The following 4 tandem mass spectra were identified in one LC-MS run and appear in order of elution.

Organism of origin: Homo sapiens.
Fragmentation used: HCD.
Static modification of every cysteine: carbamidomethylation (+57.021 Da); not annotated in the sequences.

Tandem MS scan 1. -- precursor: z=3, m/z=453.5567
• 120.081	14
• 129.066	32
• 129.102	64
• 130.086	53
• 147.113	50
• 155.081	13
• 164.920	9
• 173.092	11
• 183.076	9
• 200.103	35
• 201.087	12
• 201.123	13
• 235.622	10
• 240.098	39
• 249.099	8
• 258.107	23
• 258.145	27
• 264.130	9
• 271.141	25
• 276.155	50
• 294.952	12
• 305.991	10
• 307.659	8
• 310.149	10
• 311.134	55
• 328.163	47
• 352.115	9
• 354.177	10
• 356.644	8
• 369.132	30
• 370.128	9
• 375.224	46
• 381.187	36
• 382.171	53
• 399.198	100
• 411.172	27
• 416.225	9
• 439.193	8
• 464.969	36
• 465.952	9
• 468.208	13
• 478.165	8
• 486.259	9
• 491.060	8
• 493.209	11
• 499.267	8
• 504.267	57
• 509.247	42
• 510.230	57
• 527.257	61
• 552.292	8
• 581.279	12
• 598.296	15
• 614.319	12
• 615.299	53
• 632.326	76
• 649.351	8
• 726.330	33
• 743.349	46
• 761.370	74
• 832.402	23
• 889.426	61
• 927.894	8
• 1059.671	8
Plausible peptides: {"QAQAAGAEQEVEK": 0.99}
Organism: Homo sapiens | Neutral mass: 1357.648 Da
Peak identities:
129.066  internal-AG
129.102  y1-H2O
130.086  y1-NH3
147.113  y1
173.092  internal-AE-CO
183.076  b2-NH3
200.103  b2
201.087  internal-AE
240.098  internal-EQ-H2O
258.107  internal-EQ
258.145  y2-H2O
271.141  internal-AQA
276.155  y2
307.659  y5-H2O++
310.149  b3-H2O
311.134  b3-NH3
328.163  b3
375.224  y3
381.187  y6++
382.171  b4-NH3
399.198  b4
486.259  y4-H2O
504.267  y4
509.247  b6-H2O
510.230  b6-NH3
527.257  b6
598.296  b7
614.319  y5-H2O
615.299  y5-NH3
632.326  y5
743.349  y6-H2O
761.370  y6
832.402  y7
889.426  y8

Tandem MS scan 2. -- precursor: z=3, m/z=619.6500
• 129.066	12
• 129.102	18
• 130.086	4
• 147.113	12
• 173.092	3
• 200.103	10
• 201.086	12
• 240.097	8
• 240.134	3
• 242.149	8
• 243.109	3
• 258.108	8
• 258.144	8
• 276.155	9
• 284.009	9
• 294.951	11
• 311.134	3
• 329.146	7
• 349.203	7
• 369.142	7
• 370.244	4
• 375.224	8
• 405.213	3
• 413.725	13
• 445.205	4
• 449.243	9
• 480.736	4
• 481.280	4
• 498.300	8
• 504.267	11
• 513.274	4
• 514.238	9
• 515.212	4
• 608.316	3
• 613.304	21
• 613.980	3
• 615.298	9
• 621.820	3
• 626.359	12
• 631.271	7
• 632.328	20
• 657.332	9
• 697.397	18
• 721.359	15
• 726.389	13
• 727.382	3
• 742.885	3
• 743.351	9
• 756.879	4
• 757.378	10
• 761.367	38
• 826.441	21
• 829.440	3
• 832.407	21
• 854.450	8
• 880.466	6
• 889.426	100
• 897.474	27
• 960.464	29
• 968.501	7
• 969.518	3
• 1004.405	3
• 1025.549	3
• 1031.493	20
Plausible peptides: {"KQLQQAQ(deam)AAGAEQEVEK": 0.99}
Organism: Homo sapiens | Neutral mass: 1855.928 Da
Peak identities:
129.066  internal-AG
129.102  y1-H2O
130.086  y1-NH3
147.113  y1
173.092  internal-AQ(deam)-CO
200.103  internal-QA
201.086  internal-AQ(deam)
240.097  internal-EQ-H2O
240.134  b2-NH3
242.149  internal-QL
258.108  internal-EQ
258.144  y2-H2O
276.155  y2
329.146  internal-QAQ(deam)
349.203  b6++
370.244  b3
375.224  y3
405.213  b7-NH3++
413.725  b7++
449.243  b8++
480.736  y9++
481.280  b4-NH3
498.300  b4
504.267  y4
513.274  b10++
613.304  b12++
613.980  precursor-NH3+++
615.298  y5-NH3
626.359  b5
632.328  y5
697.397  b6
743.351  y6-H2O
761.367  y6
826.441  b7
832.407  y7
889.426  y8
897.474  b8
960.464  y9
968.501  b9
1025.549  b10
1031.493  y10

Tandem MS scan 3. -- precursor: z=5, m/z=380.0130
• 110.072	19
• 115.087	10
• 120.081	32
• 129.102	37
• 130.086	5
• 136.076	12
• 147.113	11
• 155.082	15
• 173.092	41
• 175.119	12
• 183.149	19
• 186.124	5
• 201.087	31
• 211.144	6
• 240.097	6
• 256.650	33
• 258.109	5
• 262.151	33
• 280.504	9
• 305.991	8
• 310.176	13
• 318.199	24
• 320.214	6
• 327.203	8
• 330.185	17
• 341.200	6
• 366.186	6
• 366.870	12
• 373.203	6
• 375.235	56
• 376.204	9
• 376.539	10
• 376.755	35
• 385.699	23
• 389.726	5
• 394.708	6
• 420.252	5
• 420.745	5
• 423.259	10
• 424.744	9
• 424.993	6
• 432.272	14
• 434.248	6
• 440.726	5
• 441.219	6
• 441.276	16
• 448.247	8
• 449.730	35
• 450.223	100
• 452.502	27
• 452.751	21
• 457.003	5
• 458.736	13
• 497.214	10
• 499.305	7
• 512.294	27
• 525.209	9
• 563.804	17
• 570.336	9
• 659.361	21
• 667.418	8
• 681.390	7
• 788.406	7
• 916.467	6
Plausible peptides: {"(ac)-ASEAKKLPIQEFHLSR": 0.99}
Organism: Homo sapiens | Neutral mass: 1895.029 Da
Peak identities:
110.072  imm(H)
120.081  imm(F)
173.092  a2
175.119  y1
183.149  internal-LP-CO
201.087  b2
211.144  internal-LP
240.097  internal-QE-H2O
256.650  y4++
258.109  internal-QE
262.151  y2
330.185  y5++
375.235  y3
376.204  y9+++
376.539  y9+++ iso1
385.699  y6-H2O++
394.708  y6++
434.248  b8++
449.730  y7-H2O++
450.223  y7-NH3++
458.736  y7++
512.294  y4
563.804  y9++
659.361  y5
788.406  y6
916.467  y7

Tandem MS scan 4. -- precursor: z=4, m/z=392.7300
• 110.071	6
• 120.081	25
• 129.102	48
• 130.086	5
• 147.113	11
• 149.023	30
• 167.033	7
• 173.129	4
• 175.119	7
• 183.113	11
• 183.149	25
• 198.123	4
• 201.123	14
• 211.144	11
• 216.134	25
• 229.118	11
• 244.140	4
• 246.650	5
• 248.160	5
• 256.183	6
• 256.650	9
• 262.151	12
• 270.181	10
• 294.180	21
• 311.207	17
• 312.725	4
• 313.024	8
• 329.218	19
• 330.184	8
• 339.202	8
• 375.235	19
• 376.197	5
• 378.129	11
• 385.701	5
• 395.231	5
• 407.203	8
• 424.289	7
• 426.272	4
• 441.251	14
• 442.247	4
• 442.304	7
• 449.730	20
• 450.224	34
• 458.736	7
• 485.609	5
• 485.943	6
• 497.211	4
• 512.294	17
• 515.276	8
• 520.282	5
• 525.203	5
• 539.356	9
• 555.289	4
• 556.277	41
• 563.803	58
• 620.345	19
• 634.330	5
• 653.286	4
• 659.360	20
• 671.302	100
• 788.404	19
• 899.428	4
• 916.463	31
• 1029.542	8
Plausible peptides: {"AKKLPIQEFHLSR with an M+1 precursor": 0.90}
Organism: Homo sapiens | Neutral mass: 1566.891 Da (M+1 peak)
Peak identities:
110.071  imm(H)
120.081  imm(F)
173.129  internal-LS-CO
175.119  y1
183.113  b2-NH3
183.149  internal-LP-CO
201.123  internal-LS
211.144  internal-LP
244.140  y2-H2O
256.650  y4++
262.151  y2
311.207  b3-NH3
330.184  y5++
339.202  internal-PIQ
375.235  y3
385.701  y6-H2O++
424.289  b4-NH3
449.730  y7-H2O++
450.224  y7-NH3++
458.736  y7++
512.294  y4
515.276  y8++
555.289  y9-NH3++
563.803  y9++
620.345  y10++
659.360  y5
788.404  y6
899.428  y7-NH3
916.463  y7
1029.542  y8